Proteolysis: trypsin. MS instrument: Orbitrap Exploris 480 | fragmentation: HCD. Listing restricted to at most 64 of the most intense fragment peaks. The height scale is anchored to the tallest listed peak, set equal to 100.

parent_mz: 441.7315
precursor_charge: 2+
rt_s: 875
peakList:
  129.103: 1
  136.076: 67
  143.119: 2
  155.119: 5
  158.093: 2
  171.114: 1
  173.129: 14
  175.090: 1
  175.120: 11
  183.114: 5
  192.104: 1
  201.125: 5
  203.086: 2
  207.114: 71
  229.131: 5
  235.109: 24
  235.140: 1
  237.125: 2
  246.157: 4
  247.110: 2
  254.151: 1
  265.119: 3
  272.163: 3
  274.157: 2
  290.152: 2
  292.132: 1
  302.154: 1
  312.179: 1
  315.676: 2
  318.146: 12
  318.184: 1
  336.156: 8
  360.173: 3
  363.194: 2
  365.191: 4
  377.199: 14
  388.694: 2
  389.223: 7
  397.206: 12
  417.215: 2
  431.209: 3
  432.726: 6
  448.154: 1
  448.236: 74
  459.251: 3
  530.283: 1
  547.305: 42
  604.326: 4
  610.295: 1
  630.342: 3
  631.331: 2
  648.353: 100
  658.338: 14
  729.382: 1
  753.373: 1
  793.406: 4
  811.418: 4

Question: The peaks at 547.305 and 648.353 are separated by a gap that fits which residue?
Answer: The gap amounts to 101.048; the matching residue is threonine (T) at residue mass 101.048.

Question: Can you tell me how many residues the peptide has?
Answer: Peptide length = 8 residues.

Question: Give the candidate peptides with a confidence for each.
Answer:
1. AYTVAMAR (secure, 99%)

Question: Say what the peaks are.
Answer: 175.120 y1+ +R, 246.157 y2+ +A, 377.199 y3+ +M, 448.236 y4+ +A, 547.305 y5+ +V, 274.157 y5++, 648.353 y6+ +T, 811.418 y7+ +Y, 235.109 b2+ +AY, 336.156 b3+ +T, 158.093 y1-NH3+, 229.131 y2-NH3+, 360.173 y3-NH3+, 431.209 y4-NH3+, 530.283 y5-NH3+, 630.342 y6-H2O+, 631.331 y6-NH3+, 315.676 y6-H2O++, 793.406 y7-H2O+, 397.206 y7-H2O++, 318.146 b3-H2O+, 417.215 b4-H2O+, 207.114 a2+, 432.726 parent-H2O++, 143.119 VA-CO internal, 171.114 VA internal, 173.129 TV-CO internal, 175.090 AM-CO internal, 183.114 TV-H2O internal, 201.125 TV internal, 203.086 AM internal, 237.125 YT-CO internal, 247.110 YT-H2O internal, 254.151 TVA-H2O internal, 265.119 YT internal, 272.163 TVA internal, 302.154 VAM internal, 136.076 imm Y